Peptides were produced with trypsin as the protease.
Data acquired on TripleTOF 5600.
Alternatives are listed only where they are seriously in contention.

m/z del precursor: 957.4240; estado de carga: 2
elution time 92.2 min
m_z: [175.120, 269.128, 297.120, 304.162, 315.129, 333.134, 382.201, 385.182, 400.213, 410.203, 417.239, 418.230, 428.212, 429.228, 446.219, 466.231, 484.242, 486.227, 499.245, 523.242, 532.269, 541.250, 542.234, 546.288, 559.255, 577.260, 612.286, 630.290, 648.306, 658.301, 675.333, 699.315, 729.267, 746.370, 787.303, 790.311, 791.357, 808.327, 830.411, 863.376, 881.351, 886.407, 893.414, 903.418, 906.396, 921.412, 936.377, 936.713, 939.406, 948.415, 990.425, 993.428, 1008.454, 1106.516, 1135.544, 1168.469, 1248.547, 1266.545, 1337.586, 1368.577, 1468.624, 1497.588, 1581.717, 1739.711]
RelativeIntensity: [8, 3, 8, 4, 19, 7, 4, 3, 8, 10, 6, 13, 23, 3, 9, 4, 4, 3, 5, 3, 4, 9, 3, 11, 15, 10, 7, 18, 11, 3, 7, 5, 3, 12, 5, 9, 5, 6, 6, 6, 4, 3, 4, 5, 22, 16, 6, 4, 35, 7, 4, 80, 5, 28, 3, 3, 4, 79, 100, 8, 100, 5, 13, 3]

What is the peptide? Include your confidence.
SGSTIMAC[Carbamidomethyl]ISC[Carbamidomethyl]AEELER (very high, 99%)

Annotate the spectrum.
175.120 y1
304.162 y2
315.129 b4-H2O
400.213 y3-NH3
417.239 y3
418.230 a5
428.212 b5-H2O
446.219 b5
546.288 y4
559.255 b6-H2O
577.260 b6
630.290 b7-H2O
648.306 b7
658.301 y5-NH3
675.333 y5
746.370 y6
790.311 b8-H2O
791.357 y13++
808.327 b8
903.418 b9-H2O
906.396 y7
921.412 b9
948.415 parent-H2O++
990.425 b10-H2O
993.428 y8
1008.454 b10
1106.516 y9
1168.469 b11
1248.547 y10-H2O
1266.545 y10
1337.586 y11
1368.577 b13
1468.624 y12
1497.588 b14
1581.717 y13
1739.711 b16

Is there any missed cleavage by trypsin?
There are none.

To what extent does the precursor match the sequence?
From the calculated m/z, 957.4237, an error of +0.3 ppm follows.

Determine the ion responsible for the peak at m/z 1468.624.
m/z 1468.624 is identified as y12, representing the last 12 residues (MACISCAEELER), charge 1+.

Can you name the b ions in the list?
b5, b6, b7, b8, b9, b10, b11, b13, b14 and b16.